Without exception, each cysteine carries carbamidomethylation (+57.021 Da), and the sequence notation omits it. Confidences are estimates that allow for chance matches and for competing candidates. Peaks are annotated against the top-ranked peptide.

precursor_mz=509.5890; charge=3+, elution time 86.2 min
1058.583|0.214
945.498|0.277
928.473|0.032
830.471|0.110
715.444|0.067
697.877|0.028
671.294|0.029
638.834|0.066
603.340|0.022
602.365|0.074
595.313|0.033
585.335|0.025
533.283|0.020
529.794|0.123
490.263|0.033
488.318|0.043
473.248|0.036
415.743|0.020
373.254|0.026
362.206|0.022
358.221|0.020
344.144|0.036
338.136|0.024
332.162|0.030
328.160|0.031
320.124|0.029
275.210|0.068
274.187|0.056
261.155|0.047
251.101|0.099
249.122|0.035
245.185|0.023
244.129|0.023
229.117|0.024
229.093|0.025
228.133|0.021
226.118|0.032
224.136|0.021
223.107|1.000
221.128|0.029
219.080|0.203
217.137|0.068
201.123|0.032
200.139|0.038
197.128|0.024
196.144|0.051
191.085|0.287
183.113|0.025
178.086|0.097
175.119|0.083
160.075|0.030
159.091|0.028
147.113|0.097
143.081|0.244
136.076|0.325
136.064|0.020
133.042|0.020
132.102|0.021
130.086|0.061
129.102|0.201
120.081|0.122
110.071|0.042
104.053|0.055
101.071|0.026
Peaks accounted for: y_1 +K (147.113) | y_2 +K (275.210) | y_4 +NV (488.318) | y_5 +N (602.365) | y_6 +L (715.444) | y_6^2+ (358.221) | y_7 +D (830.471) | y_7^2+ (415.743) | y_8 +D (945.498) | y_8^2+ (473.248) | y_9 +L (1058.583) | y_9^2+ (529.794) | y_10^2+ +M (595.313) | y_11^2+ +S (638.834) | b_2 +SY (251.101) | b_3 +S (338.136) | y_1-18 (129.102) | y_1-17 (130.086) | y_5-17 (585.335) | y_8-17 (928.473) | b_3-18 (320.124) | a_2 (223.107) | internal SM-28 (191.085) | internal LN-28 (200.139) | internal LD-28 (201.123) | internal SM (219.080) | internal LN (228.133) | internal NN (229.093) | internal LD (229.117) | internal NNV (328.160) | internal SML (332.162) | internal LDD (344.144) | imm(M) (104.053) | imm(Y) (136.076)
Sequence: SYSMLDDLNNVKK
Certainty: 99%
Elemental formula: C65H107N17O23S | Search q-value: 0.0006 | Protein match: Integrin beta-2 (Itgb2, P11835) | Protein positions: 137-149 | Taxon: Mus musculus | Neutral mass: 1525.745 Da | Stretches of unproven order: S1-Y2, N10-V11

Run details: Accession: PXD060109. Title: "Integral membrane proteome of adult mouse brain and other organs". Species sampled: Mus musculus. The peptides come from proteins digested with trypsin.